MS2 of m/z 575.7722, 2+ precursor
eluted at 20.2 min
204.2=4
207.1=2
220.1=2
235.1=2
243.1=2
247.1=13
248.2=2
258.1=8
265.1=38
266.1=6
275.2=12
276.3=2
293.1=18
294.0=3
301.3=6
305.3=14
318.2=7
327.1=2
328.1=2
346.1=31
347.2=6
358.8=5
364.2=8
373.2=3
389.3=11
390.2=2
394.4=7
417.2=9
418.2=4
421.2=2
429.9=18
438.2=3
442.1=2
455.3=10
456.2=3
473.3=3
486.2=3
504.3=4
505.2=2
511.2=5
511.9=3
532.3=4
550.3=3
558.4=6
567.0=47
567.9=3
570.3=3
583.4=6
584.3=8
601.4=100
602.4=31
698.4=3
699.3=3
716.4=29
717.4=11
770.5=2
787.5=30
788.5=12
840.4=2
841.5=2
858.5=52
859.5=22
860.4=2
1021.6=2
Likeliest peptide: EYAADPDNKK
Probability correct: 0.99
Precursor mass error: -0.3 ppm
Cleavages seen: 7 of 9
Measured neutral mass: 1149.530 Da
Residues whose order the peaks leave open: N8-K10
Peak labels: a2 265.1, b2-H2O or y2 275.2, b2 293.1, y5 2+ 301.3, b3-H2O 346.1, y6 2+ 358.8, b3 364.2, y3 389.3, y3 M+1 390.2, y7 2+ 394.4, b4-H2O 417.2, y8 2+ 429.9, y4-H2O 486.2, y4 504.3, y9 2+ 511.2, b5-H2O 532.3, b5 550.3, precursor-H2O 2+ 567.0, y5-H2O 583.4, y5-NH3 584.3, y5 601.4, y5 M+1 602.4, y6-H2O 698.4, y6-NH3 699.3, y6 716.4, y6 M+1 717.4, y7-NH3 770.5, y7 787.5, y7 M+1 788.5, y8-H2O 840.4, y8-NH3 841.5, y8 858.5, y8 M+1 859.5, y9 1021.6

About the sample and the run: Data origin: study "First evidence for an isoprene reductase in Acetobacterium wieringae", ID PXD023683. Sample details: organism: enrichment culture (Acetobacterium wieringae and Comamonas sp.); material: cells; medium: H2/bicarbonate minimal medium; treatment: no isoprene; time: 10 days. The protease here was trypsin. Mass spectrometer Orbitrap Fusion Lumos, fragmentation HCD. MS2 resolution: low (0.5 m/z tolerance).